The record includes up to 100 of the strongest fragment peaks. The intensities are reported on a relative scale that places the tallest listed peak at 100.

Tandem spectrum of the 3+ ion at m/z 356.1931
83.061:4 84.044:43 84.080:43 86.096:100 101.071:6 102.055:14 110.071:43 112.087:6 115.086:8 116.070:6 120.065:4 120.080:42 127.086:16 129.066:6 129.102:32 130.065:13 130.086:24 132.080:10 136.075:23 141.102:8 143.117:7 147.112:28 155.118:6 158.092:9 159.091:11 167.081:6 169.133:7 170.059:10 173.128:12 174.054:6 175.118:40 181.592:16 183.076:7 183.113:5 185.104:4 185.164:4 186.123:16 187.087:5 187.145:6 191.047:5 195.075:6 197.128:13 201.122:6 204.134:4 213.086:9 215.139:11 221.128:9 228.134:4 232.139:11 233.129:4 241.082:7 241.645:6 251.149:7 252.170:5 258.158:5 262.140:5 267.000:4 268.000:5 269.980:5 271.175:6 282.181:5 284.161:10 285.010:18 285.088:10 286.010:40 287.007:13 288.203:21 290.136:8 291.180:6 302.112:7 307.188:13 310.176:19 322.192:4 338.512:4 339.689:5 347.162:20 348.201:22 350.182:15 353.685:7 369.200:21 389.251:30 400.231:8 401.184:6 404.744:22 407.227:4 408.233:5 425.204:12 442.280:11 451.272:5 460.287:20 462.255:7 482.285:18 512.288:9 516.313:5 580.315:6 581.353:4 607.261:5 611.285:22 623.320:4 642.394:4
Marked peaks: 84.044 Imm-E-H2O | 86.096 Imm-L/I | 102.055 a1 | 110.071 Imm-H | 112.087 Imm-R-NH3 | 158.092 y1-NH3 | 175.118 y1 | 185.104 y3++ | 232.139 y2 | 233.129 y4-NH3++ | 241.082 b2-H2O | 241.645 y4++ | 291.180 y5++ | 339.689 y6-NH3++ | 348.201 y6++ | 369.200 y3 | 404.744 y7++ | 482.285 y4 | 581.353 y5
Rank 1: EEINVLHGR
Estimated confidence: 99%
Mods: none | Theoretical neutral mass: 1065.5567 Da | Mass error: +0.7 ppm | From protein: Fibroleukin (FGL2, Q14314) | Location: 149-157 | Precursor neutral mass: 1065.557 Da | Residues whose order the peaks leave open: none

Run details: The sample was prepared from Homo sapiens. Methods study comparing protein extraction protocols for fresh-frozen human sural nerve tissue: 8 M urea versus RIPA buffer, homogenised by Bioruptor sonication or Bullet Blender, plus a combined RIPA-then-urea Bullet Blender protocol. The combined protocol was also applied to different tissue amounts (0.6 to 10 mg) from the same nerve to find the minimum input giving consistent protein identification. Sample conditions: material: sural nerve tissue, fresh frozen; extract: RIPA buffer then 8 M urea, Bullet Blender; dose: 10000 µg tissue. The proteins were cleaved with trypsin. Note that the data were acquired on Orbitrap Eclipse with HCD fragmentation.